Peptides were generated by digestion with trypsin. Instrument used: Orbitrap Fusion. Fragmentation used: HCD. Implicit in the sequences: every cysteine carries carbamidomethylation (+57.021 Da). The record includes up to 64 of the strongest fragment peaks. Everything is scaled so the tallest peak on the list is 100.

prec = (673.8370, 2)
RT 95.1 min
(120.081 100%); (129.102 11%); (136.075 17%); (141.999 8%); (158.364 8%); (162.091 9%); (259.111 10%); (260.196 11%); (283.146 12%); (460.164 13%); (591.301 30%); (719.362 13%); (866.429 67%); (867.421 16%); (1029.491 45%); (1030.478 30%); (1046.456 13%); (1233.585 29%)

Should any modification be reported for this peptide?
Nope.

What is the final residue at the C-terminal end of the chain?
Residue: lysine (K).

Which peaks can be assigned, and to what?
120.081 [immonium F], 129.102 [y1-H2O], 136.075 [immonium Y], 260.196 [y2], 591.301 [y5], 719.362 [y6], 866.429 [y7], 1029.491 [y8], 1233.585 [y10]

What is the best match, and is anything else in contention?
LGFYFQSEDIK, probability 99%

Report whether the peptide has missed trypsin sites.
No, none.

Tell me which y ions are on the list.
y2, y5, y6, y7, y8 and y10.

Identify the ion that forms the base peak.
The ion observed at m/z 120.081 is immonium F. It represents the immonium ion of phenylalanine.

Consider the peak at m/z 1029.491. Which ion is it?
What appears at m/z 1029.491 is y8, namely the last 8 residues (YFQSEDIK), charge 1+.